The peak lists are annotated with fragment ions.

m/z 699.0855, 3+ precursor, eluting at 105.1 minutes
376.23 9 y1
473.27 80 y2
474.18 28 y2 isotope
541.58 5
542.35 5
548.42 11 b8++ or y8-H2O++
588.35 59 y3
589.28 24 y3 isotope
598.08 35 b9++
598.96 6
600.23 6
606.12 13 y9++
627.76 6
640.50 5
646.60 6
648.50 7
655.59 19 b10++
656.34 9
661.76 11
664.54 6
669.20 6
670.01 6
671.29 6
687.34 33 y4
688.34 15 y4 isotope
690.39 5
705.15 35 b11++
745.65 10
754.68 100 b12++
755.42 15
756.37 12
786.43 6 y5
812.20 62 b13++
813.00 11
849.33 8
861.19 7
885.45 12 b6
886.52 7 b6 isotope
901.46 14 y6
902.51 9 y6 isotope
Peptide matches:
#1 DVAIK(tmt)EPLVDVVDPK(tmt), probability 99%
PTMs: a TMT 6/10/11-plex tag on K5 and a TMT 6/10/11-plex tag on K15; Theoretical neutral mass: 2094.2342 Da; Share of listed intensity explained: 78%; Bond coverage: 7 of 14; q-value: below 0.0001; Protein's organism: Homo sapiens; Neutral mass: 2094.235 Da; Residues the ladder does not order: D1-E6, P7-V9

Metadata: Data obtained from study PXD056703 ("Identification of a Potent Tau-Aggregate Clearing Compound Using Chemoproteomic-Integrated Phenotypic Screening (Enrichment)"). Organism(s): Homo sapiens. Recorded for this sample: strain: SH-SY5Y; material: cell lysate; extract: streptavidin enrichment of probe-labelled proteins. Enzymatic digestion was performed using trypsin. Instrument: Orbitrap Fusion Lumos, CID. The fragment scans are low resolution (about ±0.5 m/z).